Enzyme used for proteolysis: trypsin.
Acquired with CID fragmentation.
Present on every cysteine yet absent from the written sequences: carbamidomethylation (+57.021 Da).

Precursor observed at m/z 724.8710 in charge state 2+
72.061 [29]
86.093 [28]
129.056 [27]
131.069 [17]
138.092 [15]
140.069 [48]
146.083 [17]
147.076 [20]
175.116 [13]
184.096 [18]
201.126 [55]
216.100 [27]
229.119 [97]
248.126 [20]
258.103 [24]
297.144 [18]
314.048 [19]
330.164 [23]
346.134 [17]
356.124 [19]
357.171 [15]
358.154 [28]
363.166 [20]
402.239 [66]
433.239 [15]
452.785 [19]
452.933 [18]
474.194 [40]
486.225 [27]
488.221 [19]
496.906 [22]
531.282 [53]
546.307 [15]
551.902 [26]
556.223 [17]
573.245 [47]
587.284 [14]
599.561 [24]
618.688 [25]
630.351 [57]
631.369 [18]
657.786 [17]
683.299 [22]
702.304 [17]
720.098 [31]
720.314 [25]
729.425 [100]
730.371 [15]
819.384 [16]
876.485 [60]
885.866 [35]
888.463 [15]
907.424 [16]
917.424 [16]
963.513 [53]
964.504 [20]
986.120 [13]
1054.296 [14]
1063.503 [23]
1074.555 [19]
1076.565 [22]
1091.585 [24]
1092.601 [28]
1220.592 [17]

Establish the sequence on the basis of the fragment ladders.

The neutral mass calculated from the precursor m/z 724.8710 and charge 2+ is 1447.727 Da.

The y-ion series, read from the C-terminus, with a start of 19.018 (water plus a proton):
y1 175.116: +156.098 = R
y3 402.239: +227.123 = tentatively A + R, or L/I + N, or Q + V, order unknown
y4 531.282: +129.043 = E
y5 630.351: +99.069 = V
y6 729.425: +99.074 = V
y7 876.485: +147.060 = F
y8 963.513: +87.028 = S
y9 1091.585: +128.072 = Q
Remainder from the last y ion to MH+: 357.15 = an open gap

b-ion series, N-terminus onward, starting at 1.007 (a proton):
b2 229.119: +228.112 = tentatively D + L/I, or E + V, or M + P, order unknown
b3 358.154: +129.035 = E
b4 486.225: +128.071 = Q
b5 573.245: +87.020 = S
b6 720.314: +147.069 = F
b7 819.384: +99.070 = V

These singly charged ions give only part of the sequence: [228.112]EQSFVVE[227.123]R.

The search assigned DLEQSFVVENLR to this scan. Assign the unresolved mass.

Gap 228.112 -> DL (228.111)
Gap 227.123 -> NL (227.127)
Its calculated mass is 1447.731 Da, and the precursor gives 1447.727.

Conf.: 0.99
What each peak is: 729.425 = y6 | 229.119 = b2 | 402.239 = y3 | 876.485 = y7 | 630.351 = y5 | 201.126 = a2 | 531.282 = y4 | 963.513 = y8 | 573.245 = b5 | 86.093 = imm L/I | 358.154 = b3 | 486.225 = b4 | 720.314 = b6 | 1091.585 = y9 | 330.164 = a3 | 1074.555 = y9-NH3 | 556.223 = b5-NH3 | 702.304 = b6-H2O | 1220.592 = y10 | 819.384 = b7 | 433.239 = internal SFVV | 357.171 = internal ENL | 175.116 = y1